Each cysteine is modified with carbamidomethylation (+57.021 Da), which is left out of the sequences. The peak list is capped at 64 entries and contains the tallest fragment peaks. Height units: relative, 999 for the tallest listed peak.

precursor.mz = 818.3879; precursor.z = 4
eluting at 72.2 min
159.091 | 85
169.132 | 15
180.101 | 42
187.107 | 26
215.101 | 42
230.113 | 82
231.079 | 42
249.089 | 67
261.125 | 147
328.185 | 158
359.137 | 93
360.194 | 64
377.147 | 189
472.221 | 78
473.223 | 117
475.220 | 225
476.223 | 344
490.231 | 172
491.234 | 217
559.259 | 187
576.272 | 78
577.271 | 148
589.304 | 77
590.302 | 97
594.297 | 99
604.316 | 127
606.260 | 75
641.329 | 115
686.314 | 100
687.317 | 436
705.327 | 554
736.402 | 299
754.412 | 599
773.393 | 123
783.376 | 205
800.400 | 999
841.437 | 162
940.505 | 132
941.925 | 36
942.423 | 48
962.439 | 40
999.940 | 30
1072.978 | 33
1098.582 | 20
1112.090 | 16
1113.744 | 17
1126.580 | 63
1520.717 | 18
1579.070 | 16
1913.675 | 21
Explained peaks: 159.091 -> imm(W); 841.437 -> b7; 940.505 -> b8; 941.925 -> y16²⁺; 942.423 -> y16²⁺ M+1; 962.439 -> y7; 1072.978 -> y18²⁺; 1098.582 -> a9; 1126.580 -> b9; 1520.717 -> y12
Peptide: RIEDVLDVWFDSGSMPYAQVHYPFENR - 60% or none of these - 40%

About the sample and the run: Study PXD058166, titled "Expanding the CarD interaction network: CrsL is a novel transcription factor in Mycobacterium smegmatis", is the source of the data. The sample material stems from Mycolicibacterium smegmatis. The sample: material: cells; genotype: ApeB-FLAG; treatment: anhydrotetracycline induction; dose: 10 ng/mL anhydrotetracycline; time: stationary phase (24 h); medium: Middlebrook 7H9 with 0.2% glycerol and 0.05% Tween 80; extract: anti-FLAG immunoprecipitation eluate. Proteins were proteolysed with trypsin. Peptides were fragmented with HCD and the spectra were recorded on Orbitrap Fusion Lumos.